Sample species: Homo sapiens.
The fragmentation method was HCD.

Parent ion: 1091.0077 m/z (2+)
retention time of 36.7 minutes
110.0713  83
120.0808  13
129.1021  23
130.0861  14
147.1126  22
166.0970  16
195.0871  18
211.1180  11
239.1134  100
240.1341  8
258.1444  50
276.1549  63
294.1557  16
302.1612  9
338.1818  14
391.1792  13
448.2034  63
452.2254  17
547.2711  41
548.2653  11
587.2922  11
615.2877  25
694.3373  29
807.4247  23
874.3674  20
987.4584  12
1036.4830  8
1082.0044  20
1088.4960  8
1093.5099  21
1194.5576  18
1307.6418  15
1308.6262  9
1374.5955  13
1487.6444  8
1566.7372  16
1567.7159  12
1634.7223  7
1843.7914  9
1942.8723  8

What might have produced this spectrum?
HTVNYGSDLTGGGDLFVGN[+0.9840]EK
Assignment confidence: 0.99

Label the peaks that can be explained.
147.1126 y1, 276.1549 y2, 391.1792 y3, 448.2034 y4, 547.2711 y5, 694.3373 y6, 807.4247 y7, 1036.4830 y10, 1093.5099 y11, 1194.5576 y12, 1307.6418 y13, 1566.7372 y16, 1942.8723 y19, 239.1134 b2, 338.1818 b3, 452.2254 b4, 615.2877 b5, 874.3674 b8, 987.4584 b9, 1088.4960 b10, 1374.5955 b14, 1634.7223 b16, 129.1021 y1-18, 130.0861 y1-17, 258.1444 y2-18, 211.1180 a2, 587.2922 a5, 1082.0044 precursor-18(2+), 110.0713 immonium H, 120.0808 immonium F

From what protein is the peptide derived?
Keratin, type I cytoskeletal 20 (KRT20, P35900), residues 51 to 71.